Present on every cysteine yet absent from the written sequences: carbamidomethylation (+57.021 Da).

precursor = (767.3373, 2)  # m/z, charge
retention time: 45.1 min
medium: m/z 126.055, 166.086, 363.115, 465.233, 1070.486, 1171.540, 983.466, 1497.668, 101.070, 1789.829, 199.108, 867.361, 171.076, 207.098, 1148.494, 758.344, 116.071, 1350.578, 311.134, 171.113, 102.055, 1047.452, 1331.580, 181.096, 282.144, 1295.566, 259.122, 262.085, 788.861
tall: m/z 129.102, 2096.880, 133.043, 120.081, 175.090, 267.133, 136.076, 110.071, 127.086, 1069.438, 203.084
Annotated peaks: 166.086 is y1 +F, 267.133 is y2 +T, 465.233 is y4 +PT, 1331.580 is y11, 203.084 is b2 +AM, 363.115 is b3 +C, 1069.438 is b9, 1350.578 is b12-18, 175.090 is a2, 102.055 is E immonium, 120.081 is F immonium, 133.043 is C(cam) immonium
Shortlist:
- AMCTSFKENPTTF, 99%
Theoretical neutral mass: 1532.6640 Da
Error: -2.5 ppm
Explained intensity: 39%
Cleavages seen: 5 of 12
Source protein: Albumin (Alb, P07724)
Location: 146-158
Neutral mass: 1532.660 Da
Order not shown by the fragments: A1-M2, T4-N9, P10-T11

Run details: The sample material stems from Mus musculus. The sample: extract: 80% acetonitrile supernatant, HLB solid phase extraction, reduced and alkylated peptides. The peptides went into the measurement without being digested by a protease. Mass spectrometer used: Q Exactive.